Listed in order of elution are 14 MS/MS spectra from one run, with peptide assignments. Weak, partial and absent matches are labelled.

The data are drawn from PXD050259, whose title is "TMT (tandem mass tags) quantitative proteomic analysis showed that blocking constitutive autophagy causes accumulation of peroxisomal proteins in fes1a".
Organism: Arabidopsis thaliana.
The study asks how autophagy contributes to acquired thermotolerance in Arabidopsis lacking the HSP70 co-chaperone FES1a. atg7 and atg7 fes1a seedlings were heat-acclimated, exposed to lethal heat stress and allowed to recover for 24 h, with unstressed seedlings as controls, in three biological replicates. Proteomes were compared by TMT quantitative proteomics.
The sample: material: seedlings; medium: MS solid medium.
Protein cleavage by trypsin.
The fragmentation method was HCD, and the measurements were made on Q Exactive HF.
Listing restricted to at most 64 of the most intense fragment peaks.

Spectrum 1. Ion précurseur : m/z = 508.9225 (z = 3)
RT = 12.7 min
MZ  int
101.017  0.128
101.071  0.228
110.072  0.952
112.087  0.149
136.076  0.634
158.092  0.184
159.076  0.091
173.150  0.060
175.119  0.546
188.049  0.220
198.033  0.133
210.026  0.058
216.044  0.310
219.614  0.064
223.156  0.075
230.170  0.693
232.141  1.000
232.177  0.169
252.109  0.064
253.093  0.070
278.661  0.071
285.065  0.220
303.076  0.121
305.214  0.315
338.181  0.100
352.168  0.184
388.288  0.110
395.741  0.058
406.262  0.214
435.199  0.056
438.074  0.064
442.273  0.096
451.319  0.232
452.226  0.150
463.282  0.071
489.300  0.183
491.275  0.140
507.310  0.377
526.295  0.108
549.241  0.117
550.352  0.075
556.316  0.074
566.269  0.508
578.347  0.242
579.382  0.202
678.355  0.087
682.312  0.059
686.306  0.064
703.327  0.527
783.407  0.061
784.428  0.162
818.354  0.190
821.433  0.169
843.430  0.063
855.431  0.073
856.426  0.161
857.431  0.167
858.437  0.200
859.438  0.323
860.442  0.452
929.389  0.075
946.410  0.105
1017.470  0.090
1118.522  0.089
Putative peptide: (+304.21)-TTAQDHNNYR at M+1 - firm, 99%
Monoisotopic mass: 1522.7449 Da
Backbone bonds with an ion: 9 of 9
Fragment matches: imm. Q 101.071 | imm. H 110.072 | imm. R-NH3 112.087 | imm. Y 136.076 | y1-NH3 158.092 | y1 175.119 | int. HN 252.109 | int. DH 253.093 | cleaved tag 305.214 | y2 338.181 | y5++ 352.168 | b1 406.262 | y3-NH3 435.199 | y3 452.226 | b2-H2O 489.300 | b2 507.310 | y4-NH3 549.241 | a3 550.352 | y4 566.269 | b3 578.347 | y5-NH3 686.306 | y5 703.327 | y6 818.354 | b5 821.433 | y7-NH3 929.389 | y7 946.410

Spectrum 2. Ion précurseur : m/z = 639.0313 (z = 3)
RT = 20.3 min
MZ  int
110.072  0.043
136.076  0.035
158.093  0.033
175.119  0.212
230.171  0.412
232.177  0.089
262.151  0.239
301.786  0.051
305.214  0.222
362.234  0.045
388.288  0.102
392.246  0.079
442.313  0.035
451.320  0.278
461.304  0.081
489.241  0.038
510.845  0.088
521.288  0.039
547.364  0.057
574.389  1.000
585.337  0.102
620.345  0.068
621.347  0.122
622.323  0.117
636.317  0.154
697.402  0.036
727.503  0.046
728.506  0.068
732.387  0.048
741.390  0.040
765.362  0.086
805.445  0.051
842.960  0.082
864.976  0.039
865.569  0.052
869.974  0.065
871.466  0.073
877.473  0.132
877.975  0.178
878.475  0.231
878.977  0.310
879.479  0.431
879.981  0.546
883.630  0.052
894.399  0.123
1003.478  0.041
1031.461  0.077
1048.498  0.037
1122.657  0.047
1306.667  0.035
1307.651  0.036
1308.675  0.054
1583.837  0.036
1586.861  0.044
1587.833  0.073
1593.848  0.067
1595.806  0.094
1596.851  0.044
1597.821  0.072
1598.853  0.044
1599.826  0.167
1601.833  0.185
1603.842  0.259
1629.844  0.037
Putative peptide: (+304.21)-SEDEEHK(+304.21)K(+304.21) at M+1 - good, 90%
Monoisotopic mass: 1913.0676 Da
Backbone bonds with an ion: 7 of 7
Fragment matches: imm. H 110.072 | cleaved tag 305.214 | b1 392.246 | y2++ 442.313 | y1 451.320 | y3++ 510.845 | b2 521.288 | b3 636.317 | y6++ 697.402 | b7++ 732.387 | b4 765.362 | y2 883.630 | b5 894.399 | b6 1031.461

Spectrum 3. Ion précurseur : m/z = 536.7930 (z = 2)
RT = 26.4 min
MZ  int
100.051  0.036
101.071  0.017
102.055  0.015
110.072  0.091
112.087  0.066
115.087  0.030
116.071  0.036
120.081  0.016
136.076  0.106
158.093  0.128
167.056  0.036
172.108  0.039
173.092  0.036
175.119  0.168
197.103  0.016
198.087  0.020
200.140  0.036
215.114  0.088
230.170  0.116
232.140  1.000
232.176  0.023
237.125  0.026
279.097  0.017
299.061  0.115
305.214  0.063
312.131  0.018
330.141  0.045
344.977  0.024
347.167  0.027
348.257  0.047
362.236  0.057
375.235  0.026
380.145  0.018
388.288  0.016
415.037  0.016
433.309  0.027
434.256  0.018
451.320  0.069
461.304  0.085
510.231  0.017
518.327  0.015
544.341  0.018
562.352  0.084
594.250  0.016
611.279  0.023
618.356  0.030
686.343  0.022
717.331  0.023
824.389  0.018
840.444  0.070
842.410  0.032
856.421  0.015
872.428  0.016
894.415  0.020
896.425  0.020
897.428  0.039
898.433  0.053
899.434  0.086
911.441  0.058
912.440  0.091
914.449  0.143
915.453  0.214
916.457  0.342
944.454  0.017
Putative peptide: (+304.21)-GVTYDGR at M+1 - firm, 99%
Monoisotopic mass: 1070.5681 Da
Backbone bonds with an ion: 6 of 6
Source protein: Beta-galactosidase 6 (BGAL6, Q9FFN4)
Fragment matches: imm. R-NH3 112.087 | imm. Y 136.076 | y1-NH3 158.093 | y1 175.119 | y2-NH3 215.114 | y2 232.140 | int. YD 279.097 | cleaved tag 305.214 | y3-NH3 330.141 | y3 347.167 | b1 362.236 | int. TYD 380.145 | a2 433.309 | b2 461.304 | y4 510.231 | b3-H2O 544.341 | b3 562.352 | y5-NH3 594.250 | y5 611.279 | b5 840.444

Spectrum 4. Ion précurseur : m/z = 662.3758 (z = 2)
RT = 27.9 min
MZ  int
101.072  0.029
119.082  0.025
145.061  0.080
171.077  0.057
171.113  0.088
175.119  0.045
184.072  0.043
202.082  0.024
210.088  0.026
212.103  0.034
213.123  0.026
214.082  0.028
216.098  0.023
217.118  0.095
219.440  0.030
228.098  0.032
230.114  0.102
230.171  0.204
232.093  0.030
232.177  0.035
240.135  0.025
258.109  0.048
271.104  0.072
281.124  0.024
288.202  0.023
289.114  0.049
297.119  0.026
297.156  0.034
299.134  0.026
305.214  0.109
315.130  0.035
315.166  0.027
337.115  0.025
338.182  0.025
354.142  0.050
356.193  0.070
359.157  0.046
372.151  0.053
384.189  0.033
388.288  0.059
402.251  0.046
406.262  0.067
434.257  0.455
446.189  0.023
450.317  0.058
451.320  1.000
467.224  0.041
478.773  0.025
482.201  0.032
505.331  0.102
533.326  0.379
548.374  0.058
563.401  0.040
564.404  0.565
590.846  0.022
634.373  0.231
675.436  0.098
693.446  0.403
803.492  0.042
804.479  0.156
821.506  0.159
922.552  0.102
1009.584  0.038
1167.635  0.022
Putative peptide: IGSGSTQEIK(+304.21) - firm, 99%
Monoisotopic mass: 1322.7366 Da
Precursor mass error: +0.3 ppm
Backbone bonds with an ion: 7 of 9
Fragment matches: imm. Q 101.072 | int. GS 145.061 | b2 171.113 | int. GSG-H2O 184.072 | int. GSG 202.082 | int. TQ-H2O 212.103 | int. SGS-H2O 214.082 | int. TQ 230.114 | int. SGS 232.093 | b3-H2O 240.135 | int. QE 258.109 | int. GSGS 289.114 | b4-H2O 297.156 | cleaved tag 305.214 | b4 315.166 | int. TQE 359.157 | b5-H2O 384.189 | int. STQE 446.189 | y1 451.320 | y2 564.404 | y3-H2O 675.436 | y3 693.446 | y4-H2O 803.492 | y4-NH3 804.479 | y4 821.506 | y5 922.552 | y6 1009.584

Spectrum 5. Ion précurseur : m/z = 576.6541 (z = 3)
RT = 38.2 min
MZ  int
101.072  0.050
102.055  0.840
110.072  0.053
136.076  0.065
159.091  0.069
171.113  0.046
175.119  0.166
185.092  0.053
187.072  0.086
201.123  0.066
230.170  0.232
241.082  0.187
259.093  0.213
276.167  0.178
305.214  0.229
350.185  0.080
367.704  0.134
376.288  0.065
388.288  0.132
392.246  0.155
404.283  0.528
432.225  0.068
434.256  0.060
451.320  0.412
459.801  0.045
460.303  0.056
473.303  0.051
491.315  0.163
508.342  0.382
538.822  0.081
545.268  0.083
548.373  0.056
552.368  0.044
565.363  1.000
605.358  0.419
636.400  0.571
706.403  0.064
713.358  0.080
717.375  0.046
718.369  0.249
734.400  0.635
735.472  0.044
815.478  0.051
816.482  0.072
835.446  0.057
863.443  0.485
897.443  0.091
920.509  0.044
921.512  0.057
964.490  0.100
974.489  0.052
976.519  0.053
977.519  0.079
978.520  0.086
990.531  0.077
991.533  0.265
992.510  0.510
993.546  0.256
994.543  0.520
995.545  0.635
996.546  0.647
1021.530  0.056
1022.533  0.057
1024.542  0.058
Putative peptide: (+304.21)-VSNEEEVAGGK(+304.21) at M+1 - firm, 99%
Monoisotopic mass: 1725.9394 Da
Backbone bonds with an ion: 10 of 10
Source protein: Probable methyltransferase PMT14 (At4g18030, Q94EJ6)
Fragment matches: imm. E 102.055 | int. VA 171.113 | int. EE-H2O 241.082 | int. EE 259.093 | cleaved tag 305.214 | a1 376.288 | b1 404.283 | y1 451.320 | b2-H2O 473.303 | b2 491.315 | y2 508.342 | y3 565.363 | b3 605.358 | y4 636.400 | a4 706.403 | b4-NH3 717.375 | b4 734.400 | y5 735.472 | a5 835.446 | b5 863.443 | y7-NH3 976.519 | y7-NH3 isotope 977.519 | y7-NH3 2nd isotope 978.520 | y7 993.546 | y7 isotope 994.543 | y7 2nd isotope 995.545 | y7 3rd isotope 996.546

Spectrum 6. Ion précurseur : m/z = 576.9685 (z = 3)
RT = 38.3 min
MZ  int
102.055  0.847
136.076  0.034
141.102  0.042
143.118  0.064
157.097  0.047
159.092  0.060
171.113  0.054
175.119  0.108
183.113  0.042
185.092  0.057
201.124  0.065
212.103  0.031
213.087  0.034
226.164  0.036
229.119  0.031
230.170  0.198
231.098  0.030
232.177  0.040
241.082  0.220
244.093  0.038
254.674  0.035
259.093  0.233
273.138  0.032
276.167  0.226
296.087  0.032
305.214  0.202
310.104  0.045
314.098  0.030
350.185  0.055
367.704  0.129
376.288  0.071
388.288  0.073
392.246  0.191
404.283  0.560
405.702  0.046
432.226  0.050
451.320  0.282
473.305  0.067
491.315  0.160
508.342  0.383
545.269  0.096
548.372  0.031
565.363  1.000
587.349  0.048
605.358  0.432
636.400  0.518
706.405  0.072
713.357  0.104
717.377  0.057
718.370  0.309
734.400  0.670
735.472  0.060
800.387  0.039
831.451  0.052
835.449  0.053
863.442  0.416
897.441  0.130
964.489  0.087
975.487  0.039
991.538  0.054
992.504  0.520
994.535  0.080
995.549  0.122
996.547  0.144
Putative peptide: (+304.21)-SPNDLPSPAPGDTR at M+1 - firm, 99%
Monoisotopic mass: 1726.8811 Da
Backbone bonds with an ion: 8 of 13
Fragment matches: y1 175.119 | y5++ 273.138 | y2 276.167 | cleaved tag 305.214 | b1 392.246 | y5 545.269 | y7 713.357 | b4 718.370 | y8 800.387 | b5 831.451 | y9 897.441

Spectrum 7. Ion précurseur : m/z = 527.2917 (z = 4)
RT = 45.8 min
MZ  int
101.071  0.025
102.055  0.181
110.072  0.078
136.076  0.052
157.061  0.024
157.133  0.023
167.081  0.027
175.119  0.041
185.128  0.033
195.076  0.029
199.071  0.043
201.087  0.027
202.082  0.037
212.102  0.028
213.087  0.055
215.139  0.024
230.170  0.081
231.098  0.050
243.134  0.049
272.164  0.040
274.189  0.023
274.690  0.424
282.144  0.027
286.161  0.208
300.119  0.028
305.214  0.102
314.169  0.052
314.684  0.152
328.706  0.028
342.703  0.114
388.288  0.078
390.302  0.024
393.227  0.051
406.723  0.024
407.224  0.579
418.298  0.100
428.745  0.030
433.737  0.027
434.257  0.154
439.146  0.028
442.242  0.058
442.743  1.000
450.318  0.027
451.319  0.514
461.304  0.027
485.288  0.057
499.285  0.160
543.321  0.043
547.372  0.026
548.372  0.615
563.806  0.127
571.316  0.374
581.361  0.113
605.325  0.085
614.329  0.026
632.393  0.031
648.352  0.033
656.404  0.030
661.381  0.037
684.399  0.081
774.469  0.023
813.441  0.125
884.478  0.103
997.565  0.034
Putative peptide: (+304.21)-EHIEALETESNPK(+304.21) at M+1 - firm, 98%
Monoisotopic mass: 2104.1297 Da
Backbone bonds with an ion: 10 of 12
Fragment matches: imm. E 102.055 | imm. H 110.072 | int. AL-CO 157.133 | int. AL 185.128 | int. EA 201.087 | int. SN 202.082 | int. NP 212.102 | int. ET-H2O 213.087 | int. IE-CO 215.139 | int. ET 231.098 | int. IE 243.134 | y2++ 274.690 | b2++ 286.161 | cleaved tag 305.214 | int. IEA 314.169 | b3++ 342.703 | b4++ 407.224 | b5-H2O++ 433.737 | b1 434.257 | b5++ 442.743 | y1 451.319 | b6++ 499.285 | a2 543.321 | y2 548.372 | b7++ 563.806 | b2 571.316 | b8-H2O++ 605.325 | b8++ 614.329 | a3 656.404 | b3 684.399 | b4 813.441 | b5 884.478 | b6 997.565

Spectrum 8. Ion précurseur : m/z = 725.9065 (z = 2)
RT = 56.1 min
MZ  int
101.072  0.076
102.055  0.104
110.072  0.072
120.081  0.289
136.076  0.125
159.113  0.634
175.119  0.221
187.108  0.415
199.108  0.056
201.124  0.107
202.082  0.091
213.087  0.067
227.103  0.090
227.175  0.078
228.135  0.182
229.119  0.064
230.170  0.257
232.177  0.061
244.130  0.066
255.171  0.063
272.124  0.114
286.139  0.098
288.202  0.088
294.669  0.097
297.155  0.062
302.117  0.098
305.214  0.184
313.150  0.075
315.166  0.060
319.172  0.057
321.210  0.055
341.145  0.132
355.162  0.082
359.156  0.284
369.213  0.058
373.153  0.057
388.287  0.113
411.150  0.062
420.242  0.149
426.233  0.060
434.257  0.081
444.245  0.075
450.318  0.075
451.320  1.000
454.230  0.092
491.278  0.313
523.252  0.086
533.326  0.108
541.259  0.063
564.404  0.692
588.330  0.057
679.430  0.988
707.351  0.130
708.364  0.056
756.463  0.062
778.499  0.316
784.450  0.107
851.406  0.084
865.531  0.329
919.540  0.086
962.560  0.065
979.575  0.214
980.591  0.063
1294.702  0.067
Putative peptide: SVGDLNSVDLK(+304.21) - firm, 99%
Monoisotopic mass: 1449.8000 Da
Precursor mass error: -1.0 ppm
Backbone bonds with an ion: 9 of 10
Fragment matches: a2 159.113 | b2 187.108 | int. DL-CO 201.124 | int. NS 202.082 | int. LN 228.135 | int. DL 229.119 | b3 244.130 | int. VGD 272.124 | int. GDL 286.139 | int. LNS-H2O 297.155 | cleaved tag 305.214 | int. LNS 315.166 | b4-H2O 341.145 | b4 359.156 | y1 451.320 | b5-H2O 454.230 | y2 564.404 | y3 679.430 | y4 778.499 | y5 865.531 | y6 979.575

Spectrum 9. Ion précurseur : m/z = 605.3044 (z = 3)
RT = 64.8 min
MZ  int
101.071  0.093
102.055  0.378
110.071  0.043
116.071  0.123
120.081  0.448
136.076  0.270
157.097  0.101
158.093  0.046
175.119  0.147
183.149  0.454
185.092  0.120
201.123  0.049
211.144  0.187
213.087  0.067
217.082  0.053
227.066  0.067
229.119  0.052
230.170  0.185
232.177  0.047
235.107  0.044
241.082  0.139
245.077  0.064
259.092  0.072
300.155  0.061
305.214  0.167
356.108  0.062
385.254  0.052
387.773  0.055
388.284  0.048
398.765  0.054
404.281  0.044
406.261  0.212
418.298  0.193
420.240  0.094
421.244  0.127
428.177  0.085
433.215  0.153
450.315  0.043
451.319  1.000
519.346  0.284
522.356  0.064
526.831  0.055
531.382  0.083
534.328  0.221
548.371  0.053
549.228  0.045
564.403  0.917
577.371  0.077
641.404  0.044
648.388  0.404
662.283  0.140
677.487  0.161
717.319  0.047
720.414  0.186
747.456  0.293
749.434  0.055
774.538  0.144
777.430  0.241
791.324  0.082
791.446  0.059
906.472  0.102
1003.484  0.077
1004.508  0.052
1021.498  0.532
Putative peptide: (+304.21)-LITDFQEGGDSGGGR at M+1 - fair, 75%; else (+304.21)-LITDFQ(+0.98)EGGDSGGGR - speculative, 5%; else none of these - speculative, 20%
Either deamidation, or the instrument picked a heavier isotope.
Fragment matches for the first candidate: imm. Q 101.071 | imm. E 102.055 | imm. F 120.081 | y1-NH3 158.093 | y1 175.119 | cleaved tag 305.214 | b1 418.298 | y13+++ 428.177 | y5 433.215 | b2 531.382 | y8 662.283 | b4 747.456 | y9 791.324

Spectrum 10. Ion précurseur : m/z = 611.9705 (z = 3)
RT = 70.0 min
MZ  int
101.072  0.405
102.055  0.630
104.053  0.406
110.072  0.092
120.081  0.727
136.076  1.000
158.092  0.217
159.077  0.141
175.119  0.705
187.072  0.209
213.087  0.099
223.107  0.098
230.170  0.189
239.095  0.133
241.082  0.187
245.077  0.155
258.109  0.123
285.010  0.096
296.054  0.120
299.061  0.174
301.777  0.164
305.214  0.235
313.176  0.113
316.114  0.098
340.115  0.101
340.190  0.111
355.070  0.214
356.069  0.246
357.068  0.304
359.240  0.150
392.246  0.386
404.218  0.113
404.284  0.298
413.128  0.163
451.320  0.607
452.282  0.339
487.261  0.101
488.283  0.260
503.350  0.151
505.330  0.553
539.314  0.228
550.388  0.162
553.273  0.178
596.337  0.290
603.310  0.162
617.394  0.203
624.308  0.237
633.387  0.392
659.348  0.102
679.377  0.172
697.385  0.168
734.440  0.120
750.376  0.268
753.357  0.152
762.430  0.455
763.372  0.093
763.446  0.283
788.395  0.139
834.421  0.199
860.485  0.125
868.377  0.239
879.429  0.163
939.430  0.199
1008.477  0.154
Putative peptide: (+304.21)-FSGTQEEFDEALR at M+1 - firm, 98%
Monoisotopic mass: 1831.8913 Da
Backbone bonds with an ion: 10 of 12
Fragment matches: imm. Q 101.072 | imm. E 102.055 | imm. F 120.081 | y1-NH3 158.092 | y1 175.119 | cleaved tag 305.214 | int. DEA 316.114 | y3 359.240 | b1 452.282 | y4 488.283 | b2 539.314 | b3 596.337 | y5 603.310 | b4-H2O 679.377 | b4 697.385 | y6 750.376 | y7 879.429

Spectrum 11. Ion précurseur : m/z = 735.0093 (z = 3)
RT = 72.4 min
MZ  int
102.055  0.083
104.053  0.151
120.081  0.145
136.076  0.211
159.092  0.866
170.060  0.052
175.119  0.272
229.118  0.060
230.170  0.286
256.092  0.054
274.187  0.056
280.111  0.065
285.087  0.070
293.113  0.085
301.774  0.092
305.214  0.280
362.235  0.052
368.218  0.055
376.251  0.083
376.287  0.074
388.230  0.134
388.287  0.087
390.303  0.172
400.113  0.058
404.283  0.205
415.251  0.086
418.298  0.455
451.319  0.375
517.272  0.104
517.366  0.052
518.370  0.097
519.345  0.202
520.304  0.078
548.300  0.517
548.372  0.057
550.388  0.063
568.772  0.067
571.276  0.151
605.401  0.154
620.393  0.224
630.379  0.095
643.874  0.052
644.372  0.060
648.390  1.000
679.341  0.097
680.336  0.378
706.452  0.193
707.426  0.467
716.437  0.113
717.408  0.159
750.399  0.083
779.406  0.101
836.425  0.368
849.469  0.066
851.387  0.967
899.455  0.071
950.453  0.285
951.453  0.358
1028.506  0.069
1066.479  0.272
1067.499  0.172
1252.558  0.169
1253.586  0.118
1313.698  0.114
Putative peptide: (+304.21)-GGEMGDVWDDGVYENVR at M+1 - firm, 99%
Monoisotopic mass: 2201.0020 Da
Backbone bonds with an ion: 14 of 16
Fragment matches: imm. E 102.055 | imm. M 104.053 | imm. Y 136.076 | imm. W 159.092 | y1 175.119 | y2 274.187 | int. YE 293.113 | cleaved tag 305.214 | b1 362.235 | y3 388.230 | y4 517.272 | a3 520.304 | b3 548.300 | b4 679.341 | y5 680.336 | y6 779.406 | y7 836.425 | b6 851.387 | b7 950.453 | y8 951.453 | y9 1066.479 | y10 1252.558

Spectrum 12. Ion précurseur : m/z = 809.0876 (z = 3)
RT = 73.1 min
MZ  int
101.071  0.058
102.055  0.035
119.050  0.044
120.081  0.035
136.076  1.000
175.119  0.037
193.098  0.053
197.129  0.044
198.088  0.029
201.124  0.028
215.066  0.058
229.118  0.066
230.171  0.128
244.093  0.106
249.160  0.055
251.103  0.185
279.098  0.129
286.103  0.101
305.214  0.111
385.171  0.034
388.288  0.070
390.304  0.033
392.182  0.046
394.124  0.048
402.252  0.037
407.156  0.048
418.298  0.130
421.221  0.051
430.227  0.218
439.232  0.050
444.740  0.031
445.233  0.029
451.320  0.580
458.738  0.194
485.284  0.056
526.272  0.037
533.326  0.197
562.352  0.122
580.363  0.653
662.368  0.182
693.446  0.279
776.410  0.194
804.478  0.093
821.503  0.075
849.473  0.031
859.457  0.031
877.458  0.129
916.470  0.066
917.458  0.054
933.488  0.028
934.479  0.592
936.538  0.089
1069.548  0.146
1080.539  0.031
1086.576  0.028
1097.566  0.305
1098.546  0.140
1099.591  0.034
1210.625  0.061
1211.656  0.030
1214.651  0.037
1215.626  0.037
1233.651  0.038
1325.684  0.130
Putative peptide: (+304.21)-LDENTGYIDYDQLEK(+304.21) at M+1 - firm, 99%
Monoisotopic mass: 2423.2353 Da
Backbone bonds with an ion: 13 of 14
Fragment matches: imm. Q 101.071 | imm. E 102.055 | imm. Y 136.076 | int. ID-CO 201.124 | int. ID 229.118 | int. EN 244.093 | int. DY-CO 251.103 | int. DY 279.098 | cleaved tag 305.214 | a1 390.304 | int. YID 392.182 | int. DYD 394.124 | y4-H2O++ 402.252 | int. YDQ 407.156 | b1 418.298 | y1 451.320 | b2 533.326 | y2-H2O 562.352 | y2 580.363 | b3 662.368 | y3 693.446 | b4 776.410 | y4-NH3 804.478 | y4 821.503 | b5 877.458 | b6-H2O 916.470 | b6-NH3 917.458 | b6 934.479 | y5 936.538 | y6 1099.591 | b8 1210.625

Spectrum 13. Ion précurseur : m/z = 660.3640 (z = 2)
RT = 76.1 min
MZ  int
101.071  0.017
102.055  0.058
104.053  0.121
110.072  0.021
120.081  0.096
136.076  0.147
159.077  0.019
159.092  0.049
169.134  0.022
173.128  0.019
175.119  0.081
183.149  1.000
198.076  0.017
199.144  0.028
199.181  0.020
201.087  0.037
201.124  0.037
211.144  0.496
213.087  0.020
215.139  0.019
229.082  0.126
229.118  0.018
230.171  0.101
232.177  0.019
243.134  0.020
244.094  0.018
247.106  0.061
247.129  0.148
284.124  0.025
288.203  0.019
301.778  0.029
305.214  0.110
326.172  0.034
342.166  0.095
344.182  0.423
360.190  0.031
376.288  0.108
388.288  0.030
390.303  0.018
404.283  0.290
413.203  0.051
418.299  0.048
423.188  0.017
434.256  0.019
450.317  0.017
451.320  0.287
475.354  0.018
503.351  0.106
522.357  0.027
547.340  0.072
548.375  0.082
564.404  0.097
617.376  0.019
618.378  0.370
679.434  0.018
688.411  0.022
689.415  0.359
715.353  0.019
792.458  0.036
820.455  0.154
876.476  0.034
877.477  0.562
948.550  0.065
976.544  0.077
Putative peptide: (+304.21)-VVDAMGVPID - firm, 99%
Monoisotopic mass: 1318.7127 Da
Precursor mass error: +0.5 ppm
Backbone bonds with an ion: 8 of 9
Fragment matches: imm. M 104.053 | int. PI-CO 183.149 | int. PI 211.144 | y2-H2O 229.118 | y2 247.129 | cleaved tag 305.214 | y3-H2O 326.172 | y3 344.182 | a1 376.288 | b1 404.283 | a2 475.354 | b2 503.351 | b3 618.378 | b4 689.415 | a5 792.458 | b5 820.455 | b6 877.477 | a7 948.550 | b7 976.544

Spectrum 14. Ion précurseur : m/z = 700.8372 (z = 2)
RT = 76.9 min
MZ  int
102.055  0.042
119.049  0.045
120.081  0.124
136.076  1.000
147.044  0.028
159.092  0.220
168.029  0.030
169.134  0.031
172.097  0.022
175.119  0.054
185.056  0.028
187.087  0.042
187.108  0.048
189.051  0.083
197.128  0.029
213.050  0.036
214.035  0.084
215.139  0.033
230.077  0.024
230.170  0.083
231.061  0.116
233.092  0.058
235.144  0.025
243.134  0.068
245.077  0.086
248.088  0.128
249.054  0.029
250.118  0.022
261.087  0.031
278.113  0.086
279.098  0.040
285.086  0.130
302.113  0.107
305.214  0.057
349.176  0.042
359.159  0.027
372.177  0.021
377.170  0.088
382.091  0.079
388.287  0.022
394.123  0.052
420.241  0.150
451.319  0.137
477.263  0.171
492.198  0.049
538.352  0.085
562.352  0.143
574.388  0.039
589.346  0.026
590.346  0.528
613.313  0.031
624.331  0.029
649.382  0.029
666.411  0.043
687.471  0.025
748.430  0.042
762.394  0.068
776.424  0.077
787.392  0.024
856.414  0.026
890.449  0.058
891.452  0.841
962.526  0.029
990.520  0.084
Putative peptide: (+304.21)-DGLWDVYND - firm, 99%
Monoisotopic mass: 1399.6581 Da
Precursor mass error: +1.3 ppm
Backbone bonds with an ion: 7 of 8
Fragment matches: imm. Y 136.076 | imm. W 159.092 | y2-H2O 230.077 | y2-NH3 231.061 | y2 248.088 | int. YN-CO 250.118 | int. YN 278.113 | int. WD 302.113 | cleaved tag 305.214 | y3-NH3 394.123 | b1 420.241 | b2 477.263 | a3 562.352 | b3 590.346 | a4 748.430 | b4 776.424 | b5 891.452 | a6 962.526 | b6 990.520